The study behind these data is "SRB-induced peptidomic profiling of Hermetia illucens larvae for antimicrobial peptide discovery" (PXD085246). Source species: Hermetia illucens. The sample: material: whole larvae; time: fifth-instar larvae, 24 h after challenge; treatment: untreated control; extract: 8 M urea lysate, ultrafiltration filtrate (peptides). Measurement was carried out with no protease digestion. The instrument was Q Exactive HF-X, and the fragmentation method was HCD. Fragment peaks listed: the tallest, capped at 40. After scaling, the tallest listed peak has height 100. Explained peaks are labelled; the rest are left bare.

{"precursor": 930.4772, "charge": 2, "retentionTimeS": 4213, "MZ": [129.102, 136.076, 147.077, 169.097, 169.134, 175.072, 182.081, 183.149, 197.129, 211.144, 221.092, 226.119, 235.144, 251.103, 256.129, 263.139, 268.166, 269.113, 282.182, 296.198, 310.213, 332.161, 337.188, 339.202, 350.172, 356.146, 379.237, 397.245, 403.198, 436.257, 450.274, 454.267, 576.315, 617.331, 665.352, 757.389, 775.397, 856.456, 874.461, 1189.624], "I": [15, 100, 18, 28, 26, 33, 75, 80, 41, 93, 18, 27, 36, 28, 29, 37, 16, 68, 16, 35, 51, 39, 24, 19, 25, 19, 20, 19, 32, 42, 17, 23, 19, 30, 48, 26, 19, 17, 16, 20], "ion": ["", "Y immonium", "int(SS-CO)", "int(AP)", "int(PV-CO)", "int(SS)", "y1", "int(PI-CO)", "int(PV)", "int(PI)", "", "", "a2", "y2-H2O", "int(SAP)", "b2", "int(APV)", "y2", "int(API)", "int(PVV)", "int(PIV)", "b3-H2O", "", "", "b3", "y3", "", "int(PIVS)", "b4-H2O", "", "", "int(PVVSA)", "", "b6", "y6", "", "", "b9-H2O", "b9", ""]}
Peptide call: VYSAPVVSAYSAPIVSSY
Reliability: 90%
Also possible: none in contention
Mods: none; Calculated mass: 1858.9353 Da; Mass error: +2.5 ppm; Explained intensity: 80%; Bond coverage: 8 of 17; Species: Hermetia illucens; Measured neutral mass: 1858.940 Da; Order taken from the database: V1-Y2, A4-V6, V7-A9, Y10-A12, P13-V15